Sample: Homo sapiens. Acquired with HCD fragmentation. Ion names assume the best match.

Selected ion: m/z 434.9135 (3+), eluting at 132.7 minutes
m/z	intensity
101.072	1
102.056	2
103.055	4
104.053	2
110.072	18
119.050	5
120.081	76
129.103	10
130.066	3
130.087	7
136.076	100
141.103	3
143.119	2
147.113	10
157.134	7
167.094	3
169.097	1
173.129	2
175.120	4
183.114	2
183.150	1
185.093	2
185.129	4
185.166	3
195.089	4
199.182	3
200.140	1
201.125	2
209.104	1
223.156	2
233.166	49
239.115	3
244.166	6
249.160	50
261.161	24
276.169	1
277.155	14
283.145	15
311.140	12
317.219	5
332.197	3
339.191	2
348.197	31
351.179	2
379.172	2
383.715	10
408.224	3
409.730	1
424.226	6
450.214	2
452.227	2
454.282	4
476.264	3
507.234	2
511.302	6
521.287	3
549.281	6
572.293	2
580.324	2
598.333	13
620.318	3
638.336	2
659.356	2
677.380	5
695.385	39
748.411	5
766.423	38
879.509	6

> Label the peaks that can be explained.
110.072  H immonium
120.081  F immonium
129.103  y1-H2O
130.087  y1-NH3
136.076  Y immonium
141.103  int AP-CO
147.113  y1
157.134  int IA-CO
167.094  int GH-CO
169.097  int AP
185.093  int PS
185.129  int IA
195.089  int GH
233.166  int FI-CO
249.160  a2
261.161  int FI
277.155  b2
283.145  int YF-CO
311.140  int YF
317.219  y3
332.197  int FIA
339.191  y7-H2O++
348.197  y7++
379.172  int PSGH
383.715  y8++
424.226  b3
454.282  y4
511.302  y5
549.281  int PSGHGL
580.324  y6-H2O
598.333  y6
677.380  y7-H2O
695.385  y7
748.411  y8-H2O
766.423  y8
879.509  y9

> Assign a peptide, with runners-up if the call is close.
LYFIAPSGHGLK [99%]

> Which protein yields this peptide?
Septin-7 (SEPTIN7, Q16181), residues 162 to 173.